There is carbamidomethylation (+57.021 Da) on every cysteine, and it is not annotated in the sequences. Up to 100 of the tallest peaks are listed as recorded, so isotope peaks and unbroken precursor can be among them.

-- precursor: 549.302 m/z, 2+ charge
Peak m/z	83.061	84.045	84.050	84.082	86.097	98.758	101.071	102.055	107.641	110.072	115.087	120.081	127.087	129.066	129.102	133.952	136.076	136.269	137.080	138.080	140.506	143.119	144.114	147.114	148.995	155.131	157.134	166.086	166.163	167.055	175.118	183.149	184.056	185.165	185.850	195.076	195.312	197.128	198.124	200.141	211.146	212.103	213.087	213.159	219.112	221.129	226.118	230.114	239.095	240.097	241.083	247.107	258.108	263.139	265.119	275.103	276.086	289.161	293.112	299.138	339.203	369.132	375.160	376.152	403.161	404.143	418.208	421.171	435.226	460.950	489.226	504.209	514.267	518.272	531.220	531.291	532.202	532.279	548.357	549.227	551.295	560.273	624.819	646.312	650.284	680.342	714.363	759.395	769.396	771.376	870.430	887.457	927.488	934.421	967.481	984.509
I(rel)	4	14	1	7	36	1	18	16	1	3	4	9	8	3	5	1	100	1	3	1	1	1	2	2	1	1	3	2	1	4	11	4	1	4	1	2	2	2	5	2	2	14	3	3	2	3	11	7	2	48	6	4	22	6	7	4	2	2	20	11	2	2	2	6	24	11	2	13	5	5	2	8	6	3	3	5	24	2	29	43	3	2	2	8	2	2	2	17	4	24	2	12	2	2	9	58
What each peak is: 175.118 (y1 +R); 289.161 (y2 +N); 531.291 (y4 +EI); 646.312 (y5 +D); 759.395 (y6 +L); 887.457 (y7 +Q); 984.509 (y8 +P); 211.146 (b2 +IP); 339.203 (b3 +Q); 514.267 (y4-17); 870.430 (y7-17); 435.226 (y7-18^2+); 967.481 (y8-17); 183.149 (a2); 84.045 (Imm-E-18); 86.097 (Imm-L/I); 101.071 (Imm-Q); 102.055 (Imm-E)
Best match: IPQLDEINR [confident, 99%]
Modified residues: none | Matched intensity: 28% | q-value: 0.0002 | Source protein: Phenylalanine-4-hydroxylase (phhA, P43334) | Location: 60-68

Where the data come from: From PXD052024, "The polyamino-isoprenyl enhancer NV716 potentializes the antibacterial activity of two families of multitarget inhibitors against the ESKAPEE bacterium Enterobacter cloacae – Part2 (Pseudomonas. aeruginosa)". The sample was prepared from Pseudomonas aeruginosa BWHPSA046. Conditions of this sample: strain: PAO1; material: total cell lysate; extract: streptavidin enrichment of desthiobiotin-clicked proteins. Proteolysis: trypsin. Spectra from Q Exactive Plus. Charge deconvolution was applied to those fragments whose charge was readable.